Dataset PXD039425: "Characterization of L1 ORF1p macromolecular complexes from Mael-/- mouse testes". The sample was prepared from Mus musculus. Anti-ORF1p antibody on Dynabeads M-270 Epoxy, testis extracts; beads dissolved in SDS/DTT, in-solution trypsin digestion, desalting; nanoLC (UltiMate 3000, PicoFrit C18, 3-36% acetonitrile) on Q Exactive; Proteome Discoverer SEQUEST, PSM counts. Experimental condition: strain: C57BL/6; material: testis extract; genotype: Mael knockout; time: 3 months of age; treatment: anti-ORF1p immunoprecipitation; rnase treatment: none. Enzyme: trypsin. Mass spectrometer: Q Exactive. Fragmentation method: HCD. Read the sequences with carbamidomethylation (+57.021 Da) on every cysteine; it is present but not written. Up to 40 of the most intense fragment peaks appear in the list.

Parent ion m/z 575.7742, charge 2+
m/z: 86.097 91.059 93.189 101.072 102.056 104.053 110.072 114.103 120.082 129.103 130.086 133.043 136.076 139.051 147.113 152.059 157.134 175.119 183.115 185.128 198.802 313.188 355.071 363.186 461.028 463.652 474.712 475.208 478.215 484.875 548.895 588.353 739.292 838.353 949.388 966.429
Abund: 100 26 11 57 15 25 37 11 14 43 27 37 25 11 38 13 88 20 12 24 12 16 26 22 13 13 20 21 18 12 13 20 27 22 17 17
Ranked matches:
  AIQVCTDSEK, 99%
Modifications: only the fixed ones; Chemical formula: C46H79N13O19S; Precursor mass error: +0.2 ppm; Matched intensity: 64%; Bond coverage: 6 of 9; Protein: Protein Aster-B (Gramd1b, Q80TI0); Protein positions: 171-180; Termini: one end was not made by the enzyme; Order taken from the database: A1-I2, C5-T6, S8-E9
Fragment matches:
  86.097 imm L/I
  101.072 imm Q
  102.056 imm E
  129.103 y1-H2O
  130.086 y1-NH3
  133.043 imm C(cam)
  147.113 y1
  157.134 a2
  185.128 b2
  313.188 b3
  363.186 y3
  474.712 y8-H2O 2+
  478.215 y4
  739.292 y6
  838.353 y7
  949.388 y8-NH3
  966.429 y8